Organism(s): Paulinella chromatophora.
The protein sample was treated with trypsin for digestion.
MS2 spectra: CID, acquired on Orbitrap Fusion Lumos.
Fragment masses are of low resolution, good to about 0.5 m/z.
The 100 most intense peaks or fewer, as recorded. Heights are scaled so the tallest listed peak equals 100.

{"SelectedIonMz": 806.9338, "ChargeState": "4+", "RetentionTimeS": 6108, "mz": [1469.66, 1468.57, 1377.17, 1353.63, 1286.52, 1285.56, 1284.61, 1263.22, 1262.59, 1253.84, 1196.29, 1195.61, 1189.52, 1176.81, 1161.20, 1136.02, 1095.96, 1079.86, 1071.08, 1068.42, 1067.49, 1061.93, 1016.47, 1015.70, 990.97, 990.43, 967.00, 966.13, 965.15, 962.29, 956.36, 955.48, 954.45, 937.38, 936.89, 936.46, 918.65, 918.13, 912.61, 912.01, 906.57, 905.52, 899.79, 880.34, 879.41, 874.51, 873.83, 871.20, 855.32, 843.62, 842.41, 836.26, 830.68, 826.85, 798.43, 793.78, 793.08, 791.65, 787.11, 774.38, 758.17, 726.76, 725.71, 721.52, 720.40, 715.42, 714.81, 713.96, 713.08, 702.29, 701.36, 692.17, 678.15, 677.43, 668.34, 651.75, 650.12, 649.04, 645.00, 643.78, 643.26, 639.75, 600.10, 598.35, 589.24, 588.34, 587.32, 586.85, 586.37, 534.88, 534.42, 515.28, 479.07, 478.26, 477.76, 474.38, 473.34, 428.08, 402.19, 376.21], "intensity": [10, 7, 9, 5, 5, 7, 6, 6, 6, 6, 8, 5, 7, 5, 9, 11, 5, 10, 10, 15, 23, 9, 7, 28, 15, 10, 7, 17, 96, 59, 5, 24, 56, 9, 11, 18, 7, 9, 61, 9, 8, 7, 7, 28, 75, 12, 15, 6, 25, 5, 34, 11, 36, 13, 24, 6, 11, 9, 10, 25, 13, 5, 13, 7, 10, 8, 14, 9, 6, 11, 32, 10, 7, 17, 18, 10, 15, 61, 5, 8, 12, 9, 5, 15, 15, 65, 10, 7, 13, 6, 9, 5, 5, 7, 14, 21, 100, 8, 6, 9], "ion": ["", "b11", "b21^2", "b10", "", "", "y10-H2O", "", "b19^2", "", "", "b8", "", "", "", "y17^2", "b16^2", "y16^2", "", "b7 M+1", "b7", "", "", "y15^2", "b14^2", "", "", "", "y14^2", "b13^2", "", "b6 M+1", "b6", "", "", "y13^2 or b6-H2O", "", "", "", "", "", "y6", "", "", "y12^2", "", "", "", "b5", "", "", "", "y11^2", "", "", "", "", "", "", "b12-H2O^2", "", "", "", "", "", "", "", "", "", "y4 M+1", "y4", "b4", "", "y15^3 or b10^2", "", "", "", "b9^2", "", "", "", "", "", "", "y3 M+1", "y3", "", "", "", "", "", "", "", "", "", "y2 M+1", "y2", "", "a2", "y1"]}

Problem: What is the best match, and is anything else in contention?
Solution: [TMT6plex]-AEDFYVLQTGDPK[TMT6plex]GPNEGFIDPK[TMT6plex] - very strong, 99%

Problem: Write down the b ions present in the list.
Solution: b4, b5, b6, b7, b8, b9, b10, b11, b13, b14, b16, b19 and b21.

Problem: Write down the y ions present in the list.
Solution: y1, y2, y3, y4, y6, y11, y12, y14, y15, y16 and y17.

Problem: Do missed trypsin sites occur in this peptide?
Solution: 1; cleavage was missed after K13.